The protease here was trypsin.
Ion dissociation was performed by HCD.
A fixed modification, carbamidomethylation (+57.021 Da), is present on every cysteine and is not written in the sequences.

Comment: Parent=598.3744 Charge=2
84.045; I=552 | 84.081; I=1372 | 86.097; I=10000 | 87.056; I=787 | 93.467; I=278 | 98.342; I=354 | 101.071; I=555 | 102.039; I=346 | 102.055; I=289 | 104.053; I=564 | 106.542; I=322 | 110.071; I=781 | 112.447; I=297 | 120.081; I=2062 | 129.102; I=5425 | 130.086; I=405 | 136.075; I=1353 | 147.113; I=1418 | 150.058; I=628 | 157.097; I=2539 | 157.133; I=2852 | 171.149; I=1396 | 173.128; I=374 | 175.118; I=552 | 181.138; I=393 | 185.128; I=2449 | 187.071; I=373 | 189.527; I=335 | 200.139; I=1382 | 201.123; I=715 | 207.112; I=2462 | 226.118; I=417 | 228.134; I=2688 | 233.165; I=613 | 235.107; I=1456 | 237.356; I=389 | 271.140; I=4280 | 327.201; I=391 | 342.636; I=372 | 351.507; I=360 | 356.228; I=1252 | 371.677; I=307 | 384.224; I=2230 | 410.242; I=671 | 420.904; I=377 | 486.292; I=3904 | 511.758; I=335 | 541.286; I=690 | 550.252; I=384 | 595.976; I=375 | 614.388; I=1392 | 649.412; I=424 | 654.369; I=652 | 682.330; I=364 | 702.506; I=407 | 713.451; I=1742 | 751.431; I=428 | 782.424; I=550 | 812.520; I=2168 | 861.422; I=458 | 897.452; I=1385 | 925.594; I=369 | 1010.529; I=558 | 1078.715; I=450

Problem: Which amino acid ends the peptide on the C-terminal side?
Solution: Lysine, K.

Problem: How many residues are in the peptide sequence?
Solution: Number of residues: 10.

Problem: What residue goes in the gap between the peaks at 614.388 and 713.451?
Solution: Gap: 99.063 | Match: valine (V) | Residue mass: 99.068

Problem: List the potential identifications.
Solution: (carb)-LNLVVKPLEK [confident]

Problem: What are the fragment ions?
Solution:
147.113 y1
486.292 y4
614.388 y5
713.451 y6
812.520 y7
157.097 b1
271.140 b2
384.224 b3
130.086 y1-NH3
129.102 a1
356.228 a3
200.139 internal NL-CO
228.134 internal NL
327.201 internal NLV
84.045 imm(E-H2O)
84.081 imm(K-NH3)
86.097 imm(L/I)
87.056 imm(N)
102.055 imm(E)

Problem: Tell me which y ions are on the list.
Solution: y1, y4, y5, y6 and y7.

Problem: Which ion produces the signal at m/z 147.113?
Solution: The peak at m/z 147.113 is assigned to y1, which represents the last residue (K), charge 1+.

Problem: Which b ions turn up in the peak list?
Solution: b1, b2 and b3.